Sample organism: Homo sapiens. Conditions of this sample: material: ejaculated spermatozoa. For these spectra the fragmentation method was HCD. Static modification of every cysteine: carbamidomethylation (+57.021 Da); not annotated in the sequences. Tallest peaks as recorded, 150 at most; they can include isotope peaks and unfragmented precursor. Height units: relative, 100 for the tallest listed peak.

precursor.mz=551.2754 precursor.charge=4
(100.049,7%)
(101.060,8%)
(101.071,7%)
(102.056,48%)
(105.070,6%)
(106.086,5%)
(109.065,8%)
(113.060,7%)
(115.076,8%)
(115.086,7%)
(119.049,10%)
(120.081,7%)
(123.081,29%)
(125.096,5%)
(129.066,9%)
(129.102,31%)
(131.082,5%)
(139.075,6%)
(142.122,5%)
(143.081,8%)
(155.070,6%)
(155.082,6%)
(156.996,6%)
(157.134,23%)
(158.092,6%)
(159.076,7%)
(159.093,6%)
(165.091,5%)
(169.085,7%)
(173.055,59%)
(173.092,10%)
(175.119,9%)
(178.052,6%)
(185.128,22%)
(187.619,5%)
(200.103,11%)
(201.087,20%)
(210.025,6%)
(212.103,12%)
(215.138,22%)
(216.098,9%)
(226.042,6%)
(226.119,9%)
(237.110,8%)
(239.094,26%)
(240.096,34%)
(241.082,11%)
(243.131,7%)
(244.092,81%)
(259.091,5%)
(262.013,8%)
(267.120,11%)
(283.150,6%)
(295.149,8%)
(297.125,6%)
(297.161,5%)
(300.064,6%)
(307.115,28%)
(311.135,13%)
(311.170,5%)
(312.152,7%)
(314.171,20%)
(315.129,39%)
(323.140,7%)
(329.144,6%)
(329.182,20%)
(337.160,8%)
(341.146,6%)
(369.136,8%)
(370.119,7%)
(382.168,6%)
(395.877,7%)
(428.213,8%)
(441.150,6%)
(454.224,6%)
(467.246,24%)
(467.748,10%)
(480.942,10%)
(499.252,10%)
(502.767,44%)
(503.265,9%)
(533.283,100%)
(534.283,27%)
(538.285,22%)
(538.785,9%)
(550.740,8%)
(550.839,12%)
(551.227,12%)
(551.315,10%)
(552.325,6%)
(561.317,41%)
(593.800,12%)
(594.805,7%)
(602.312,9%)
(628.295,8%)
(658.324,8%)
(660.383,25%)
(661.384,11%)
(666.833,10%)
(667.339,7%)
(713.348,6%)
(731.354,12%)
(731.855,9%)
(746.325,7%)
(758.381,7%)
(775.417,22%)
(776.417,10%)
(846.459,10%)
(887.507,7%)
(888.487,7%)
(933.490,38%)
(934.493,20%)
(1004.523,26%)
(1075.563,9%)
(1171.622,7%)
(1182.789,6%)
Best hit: DGAALAELEEQAASANKPNFR
Confidence: confident
Alternatives: nothing close
PTMs: none
Calculated monoisotopic mass: 2201.0713 Da
Explained intensity: 60%
Cleavages seen: 16 of 20
Observed mass: 2201.072 Da
Matched peaks: 101.071: imm(Q), 102.056: imm(E), 115.086: int(AA-28), 120.081: imm(F), 129.066: int(GA), 131.082: int(AS-28), 143.081: int(AA), 157.134: int(AL-28), 158.092: y1-17, 159.076: int(AS), 173.055: b2, 173.092: int(AE-28), 175.119: y1, 185.128: int(AL), 200.103: int(QA), 201.087: int(AE), 212.103: int(PN), 215.138: int(EL-28), 216.098: a3, 241.082: int(EE-18), 243.131: int(EL), 244.092: b3, 259.091: int(EE), 311.135: int(EQA-18), 314.171: int(LAE), 315.129: b4, 329.144: int(EQA), 428.213: b5, 467.246: y8^2+, 467.748: y8^2+ isotope, 499.252: b6, 502.767: y9^2+, 503.265: y9^2+ isotope, 533.283: y4, 534.283: y4 isotope, 538.285: y10^2+, 538.785: y10^2+ isotope, 593.800: y11-17^2+, 602.312: y11^2+, 628.295: b7, 658.324: y12-17^2+, 666.833: y12^2+, 667.339: y12^2+ isotope, 731.354: y13^2+, 731.855: y13^2+ isotope, 775.417: y6, 776.417: y6 isotope, 846.459: y7, 933.490: y8, 934.493: y8 isotope, 1004.523: y9, 1075.563: y10